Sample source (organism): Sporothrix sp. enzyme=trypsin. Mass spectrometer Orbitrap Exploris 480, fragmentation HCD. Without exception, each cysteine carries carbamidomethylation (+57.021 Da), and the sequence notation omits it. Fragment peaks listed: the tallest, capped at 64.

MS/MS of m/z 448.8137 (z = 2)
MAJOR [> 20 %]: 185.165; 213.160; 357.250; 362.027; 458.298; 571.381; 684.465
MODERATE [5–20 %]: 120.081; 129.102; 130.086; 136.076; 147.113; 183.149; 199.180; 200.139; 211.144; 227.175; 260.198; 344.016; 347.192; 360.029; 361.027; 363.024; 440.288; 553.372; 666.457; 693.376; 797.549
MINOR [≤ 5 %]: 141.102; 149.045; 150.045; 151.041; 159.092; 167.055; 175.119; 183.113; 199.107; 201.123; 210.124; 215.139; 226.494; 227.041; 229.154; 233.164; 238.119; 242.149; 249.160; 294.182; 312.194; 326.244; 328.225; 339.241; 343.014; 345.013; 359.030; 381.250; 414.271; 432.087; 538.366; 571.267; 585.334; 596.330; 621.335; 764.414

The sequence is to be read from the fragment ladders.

The 2+ precursor at m/z 448.8137 corresponds to a neutral mass of 895.613 Da.

The y ladder begins at 19.018 (water plus a proton) and is read from the C-terminus:
y1 147.113: +128.095 = K
y2 260.198: +113.085 = L/I
y3 357.250: +97.052 = P
y4 458.298: +101.048 = T
y5 571.381: +113.083 = L/I
y6 684.465: +113.084 = L/I
y7 797.549: +113.084 = L/I
Subtracting the last y ion from MH+: 99.07 = V

b-ion ladder, read starting at the N-terminus, from a single proton (1.007):
b2 213.160: +212.153 = a gap that fits L/I + V (order open)
b3 326.244: +113.084 = L/I

The assignment is VLILTPIK, and calculation gives its mass as 895.611 Da. Caveat: nothing in these steps tells L from I.

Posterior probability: 99%
Fragment assignments: a2 185.165, y3 357.250, y6 684.465, b2 213.160, y4 458.298, y5 571.381, LI-CO internal 199.180, y1 147.113, y7 797.549, PI-CO internal 183.149, y1-H2O 129.102, LI internal 227.175, PI internal 211.144, y5-H2O 553.372, y1-NH3 130.086, y6-H2O 666.457, y2 260.198, y4-H2O 440.288, ILT internal 328.225, LTP internal 312.194, LTP-H2O internal 294.182, b3 326.244, LT internal 215.139, TP internal 199.107, y3-H2O 339.241